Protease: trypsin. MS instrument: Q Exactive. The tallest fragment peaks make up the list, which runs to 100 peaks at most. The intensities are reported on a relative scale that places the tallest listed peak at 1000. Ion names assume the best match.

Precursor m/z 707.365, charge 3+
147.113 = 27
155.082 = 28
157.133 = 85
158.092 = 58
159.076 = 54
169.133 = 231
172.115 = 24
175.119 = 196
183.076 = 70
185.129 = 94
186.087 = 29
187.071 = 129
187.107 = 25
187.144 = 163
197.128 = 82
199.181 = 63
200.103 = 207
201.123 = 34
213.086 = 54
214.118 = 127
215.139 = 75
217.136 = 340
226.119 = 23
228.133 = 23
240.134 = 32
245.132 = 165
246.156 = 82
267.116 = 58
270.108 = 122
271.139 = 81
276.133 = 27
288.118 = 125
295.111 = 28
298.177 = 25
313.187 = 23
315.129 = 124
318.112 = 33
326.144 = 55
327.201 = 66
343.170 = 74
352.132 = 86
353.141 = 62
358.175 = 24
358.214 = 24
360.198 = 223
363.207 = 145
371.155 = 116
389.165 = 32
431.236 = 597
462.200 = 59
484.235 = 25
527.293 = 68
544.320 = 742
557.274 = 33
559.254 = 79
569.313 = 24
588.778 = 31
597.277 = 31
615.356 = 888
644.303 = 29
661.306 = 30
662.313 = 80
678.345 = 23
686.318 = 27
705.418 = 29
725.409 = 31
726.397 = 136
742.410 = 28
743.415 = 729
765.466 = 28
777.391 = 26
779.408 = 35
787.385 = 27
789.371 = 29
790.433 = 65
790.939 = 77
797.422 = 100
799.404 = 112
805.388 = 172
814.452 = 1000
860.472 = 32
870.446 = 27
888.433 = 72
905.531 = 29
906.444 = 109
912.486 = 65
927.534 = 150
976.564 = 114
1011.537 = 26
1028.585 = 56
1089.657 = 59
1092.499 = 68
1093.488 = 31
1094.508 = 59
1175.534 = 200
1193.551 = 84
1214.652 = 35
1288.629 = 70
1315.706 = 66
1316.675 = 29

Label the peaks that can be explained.
* 175.119 = y(1)
* 246.156 = y(2)
* 360.198 = y(3)
* 431.236 = y(4)
* 544.320 = y(5)
* 615.356 = y(6)
* 743.415 = y(7)
* 814.452 = y(8)
* 927.534 = y(9)
* 1028.585 = y(10)
* 1214.652 = y(12)
* 1315.706 = y(13)
* 245.132 = b(2)
* 559.254 = b(5)
* 805.388 = b(7)
* 906.444 = b(8)
* 1092.499 = b(10)
* 1193.551 = b(11)
* 158.092 = y(1)-NH3
* 343.170 = y(3)-NH3
* 527.293 = y(5)-NH3
* 797.422 = y(8)-NH3
* 787.385 = b(7)-H2O
* 888.433 = b(8)-H2O
* 1175.534 = b(11)-H2O
* 1288.629 = b(12)-H2O
* 217.136 = a(2)
* 777.391 = a(7)
* 157.133 = internal-IA-CO
* 159.076 = internal-TG
* 185.129 = internal-IA
* 186.087 = internal-AN
* 187.071 = internal-GE
* 187.144 = internal-TI-CO
* 197.128 = internal-TI-H2O
* 200.103 = internal-AQ
* 201.123 = internal-VT
* 215.139 = internal-TI
* 270.108 = internal-TGE-H2O
* 271.139 = internal-AQA
* 276.133 = internal-QF
* 288.118 = internal-TGE
* 313.187 = internal-IAQ
* 315.129 = internal-GEQ
* 318.112 = internal-MGE
* 389.165 = internal-TGET
* 462.200 = internal-GEQF

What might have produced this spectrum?
LMGEQFVTGETIAQALANAR - 99%

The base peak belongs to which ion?
m/z 814.452 represents y(8), namely the last 8 residues (AQALANAR), charge 1+.

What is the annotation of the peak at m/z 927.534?
m/z 927.534, ion y(9), the last 9 residues (IAQALANAR), charge 1+.

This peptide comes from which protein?
Bifunctional protein PutA (putA, P10503, Salmonella typhimurium), residues 254 to 273 (shared; other genes: 3).

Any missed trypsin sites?
No missed sites.